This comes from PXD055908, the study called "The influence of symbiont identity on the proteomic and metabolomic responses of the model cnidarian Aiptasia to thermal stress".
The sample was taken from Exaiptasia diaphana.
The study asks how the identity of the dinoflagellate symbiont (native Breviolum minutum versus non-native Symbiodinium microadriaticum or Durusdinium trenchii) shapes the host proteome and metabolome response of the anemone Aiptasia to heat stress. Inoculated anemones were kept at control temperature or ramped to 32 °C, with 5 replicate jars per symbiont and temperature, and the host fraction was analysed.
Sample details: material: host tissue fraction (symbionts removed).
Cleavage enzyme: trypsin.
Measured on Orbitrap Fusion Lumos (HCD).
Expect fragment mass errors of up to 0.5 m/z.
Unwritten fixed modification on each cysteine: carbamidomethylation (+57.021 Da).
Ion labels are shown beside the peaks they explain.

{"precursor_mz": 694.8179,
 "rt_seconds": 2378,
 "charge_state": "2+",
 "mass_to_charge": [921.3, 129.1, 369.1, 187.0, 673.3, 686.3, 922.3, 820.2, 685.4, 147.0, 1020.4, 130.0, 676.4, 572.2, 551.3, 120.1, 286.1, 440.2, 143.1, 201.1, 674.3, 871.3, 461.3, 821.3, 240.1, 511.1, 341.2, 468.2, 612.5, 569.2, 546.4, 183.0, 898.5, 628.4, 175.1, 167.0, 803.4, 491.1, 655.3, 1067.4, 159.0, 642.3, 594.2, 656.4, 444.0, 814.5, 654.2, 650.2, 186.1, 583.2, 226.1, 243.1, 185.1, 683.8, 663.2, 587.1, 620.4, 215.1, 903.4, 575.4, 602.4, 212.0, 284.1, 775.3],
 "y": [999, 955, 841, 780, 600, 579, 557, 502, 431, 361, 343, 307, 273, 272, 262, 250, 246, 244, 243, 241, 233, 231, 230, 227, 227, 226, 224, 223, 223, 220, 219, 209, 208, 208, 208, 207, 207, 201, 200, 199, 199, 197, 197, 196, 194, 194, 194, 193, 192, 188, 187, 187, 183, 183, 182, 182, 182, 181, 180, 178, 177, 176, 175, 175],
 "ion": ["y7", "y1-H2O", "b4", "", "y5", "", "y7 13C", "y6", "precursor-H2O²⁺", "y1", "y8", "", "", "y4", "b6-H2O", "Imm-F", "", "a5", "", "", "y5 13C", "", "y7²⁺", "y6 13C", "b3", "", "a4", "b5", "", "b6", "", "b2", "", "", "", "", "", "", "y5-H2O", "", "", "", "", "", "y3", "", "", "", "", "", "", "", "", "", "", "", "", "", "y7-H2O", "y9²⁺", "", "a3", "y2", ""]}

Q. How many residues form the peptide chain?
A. It has 12 residues.

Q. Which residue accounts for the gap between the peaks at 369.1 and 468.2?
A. They sit 99.1 apart, and that matches valine (V) (residue mass 99.1).

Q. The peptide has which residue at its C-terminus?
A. K = lysine.

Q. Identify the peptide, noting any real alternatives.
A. (-17.03)-QAGEVTFTQCHK
Match confidence: confident

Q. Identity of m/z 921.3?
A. The ion y7 gives the peak at m/z 921.3; it corresponds to the last 7 residues (TFTQCHK), charge 1+.

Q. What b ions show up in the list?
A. b2, b3, b4, b5 and b6.

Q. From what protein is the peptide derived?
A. RRM domain-containing protein (A0A913WTZ4), residues 134 to 145.